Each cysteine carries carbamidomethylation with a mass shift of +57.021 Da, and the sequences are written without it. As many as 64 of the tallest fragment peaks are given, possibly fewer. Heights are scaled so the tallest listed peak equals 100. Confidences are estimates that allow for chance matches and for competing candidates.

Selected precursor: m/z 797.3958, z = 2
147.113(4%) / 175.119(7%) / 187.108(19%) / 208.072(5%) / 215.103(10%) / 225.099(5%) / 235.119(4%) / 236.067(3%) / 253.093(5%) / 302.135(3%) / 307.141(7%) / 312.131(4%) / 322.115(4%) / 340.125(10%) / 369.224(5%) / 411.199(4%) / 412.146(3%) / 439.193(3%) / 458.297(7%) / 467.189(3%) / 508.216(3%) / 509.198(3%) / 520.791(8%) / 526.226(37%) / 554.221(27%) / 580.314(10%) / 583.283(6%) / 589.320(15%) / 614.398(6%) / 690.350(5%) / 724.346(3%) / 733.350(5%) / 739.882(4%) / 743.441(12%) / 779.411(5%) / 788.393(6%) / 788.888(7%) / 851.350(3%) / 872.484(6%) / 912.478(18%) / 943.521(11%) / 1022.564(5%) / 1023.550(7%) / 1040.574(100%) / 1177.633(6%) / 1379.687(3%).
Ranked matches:
* DVSDHPAEERPTLK - 99%
PTMs: none
Formula: C67H108N20O25
Calculated monoisotopic mass: 1592.7794 Da
Error: -1.5 ppm
Explained intensity: 83%
Bonds covered: 11 of 13
Protein: Protocadherin-19 (PCDH19, Q8TAB3)
Species: Homo sapiens
Neutral mass: 1592.777 Da
Stretches of unproven order: P11-L13
Peaks accounted for:
147.113(4%) [y1] / 175.119(7%) [unknown] / 187.108(19%) [a2] / 208.072(5%) [unknown] / 215.103(10%) [b2] / 225.099(5%) [internal DH-CO] / 235.119(4%) [internal HP] / 236.067(3%) [unknown] / 253.093(5%) [internal DH] / 302.135(3%) [b3] / 307.141(7%) [unknown] / 312.131(4%) [unknown] / 322.115(4%) [internal SDH-H2O] / 340.125(10%) [internal SDH] / 369.224(5%) [unknown] / 411.199(4%) [unknown] / 412.146(3%) [unknown] / 439.193(3%) [internal VSDH] / 458.297(7%) [y4] / 467.189(3%) [unknown] / 508.216(3%) [unknown] / 509.198(3%) [unknown] / 520.791(8%) [y9++] / 526.226(37%) [a5] / 554.221(27%) [b5] / 580.314(10%) [y10-H2O++] / 583.283(6%) [internal PAEER] / 589.320(15%) [y10++] / 614.398(6%) [y5] / 690.350(5%) [y12++] / 724.346(3%) [b13++] / 733.350(5%) [unknown] / 739.882(4%) [y13++] / 743.441(12%) [y6] / 779.411(5%) [unknown] / 788.393(6%) [precursor-H2O++] / 788.888(7%) [precursor-NH3++] / 851.350(3%) [b8] / 872.484(6%) [y7] / 912.478(18%) [unknown] / 943.521(11%) [y8] / 1022.564(5%) [y9-H2O] / 1023.550(7%) [y9-NH3] / 1040.574(100%) [y9] / 1177.633(6%) [y10] / 1379.687(3%) [y12].

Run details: Source species: Homo sapiens. Conditions of this sample: clinical group: histologically normal; time: fetal; material: brain; extract: basic reversed-phase peptide fractionation; method: basic reversed-phase fractionation, LTQ Orbitrap Elite; fraction: 13. The protease here was trypsin. Peptides were fragmented with HCD.